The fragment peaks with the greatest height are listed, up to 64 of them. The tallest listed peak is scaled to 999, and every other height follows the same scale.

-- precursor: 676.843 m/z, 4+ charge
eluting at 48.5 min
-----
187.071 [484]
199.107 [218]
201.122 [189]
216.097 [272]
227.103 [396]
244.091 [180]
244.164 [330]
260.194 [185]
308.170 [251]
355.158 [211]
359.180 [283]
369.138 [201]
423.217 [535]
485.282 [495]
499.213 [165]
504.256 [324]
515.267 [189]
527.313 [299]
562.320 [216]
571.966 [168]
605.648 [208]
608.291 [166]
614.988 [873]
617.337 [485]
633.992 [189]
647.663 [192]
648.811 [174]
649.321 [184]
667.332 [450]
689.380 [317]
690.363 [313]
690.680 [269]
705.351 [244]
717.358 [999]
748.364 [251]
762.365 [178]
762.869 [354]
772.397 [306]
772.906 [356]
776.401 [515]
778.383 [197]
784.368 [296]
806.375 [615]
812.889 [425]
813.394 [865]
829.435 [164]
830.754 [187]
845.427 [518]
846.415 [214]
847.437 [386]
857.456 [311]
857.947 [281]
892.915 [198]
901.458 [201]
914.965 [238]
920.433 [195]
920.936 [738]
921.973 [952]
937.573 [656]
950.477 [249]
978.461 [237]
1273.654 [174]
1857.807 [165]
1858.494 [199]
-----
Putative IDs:
1) VAHPGSQEPPSESKPFLAPMISNQR (90%)
PTMs: none | Chemical formula: C118H186N34O37S | Theoretical neutral mass: 2703.3439 Da | Matched intensity: 17% | Bonds covered: 8 of 24 | Protein's organism: Homo sapiens | Measured neutral mass: 2703.343 Da | Residues whose order the peaks leave open: V1-H3, P4-E8, P10-K14, P15-A18, S22-R25
Peaks accounted for:
806.375: b8
423.217: y7++
845.427: y7
617.337: y5
504.256: y4
748.364: y6
308.170: b3
901.458: y16++
778.383: a8
1273.654: y11

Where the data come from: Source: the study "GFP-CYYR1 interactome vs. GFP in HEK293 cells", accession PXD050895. Sample organism: Homo sapiens. The enzyme used for digestion was trypsin. Tandem mass spectra were obtained on Q Exactive HF-X by means of HCD fragmentation.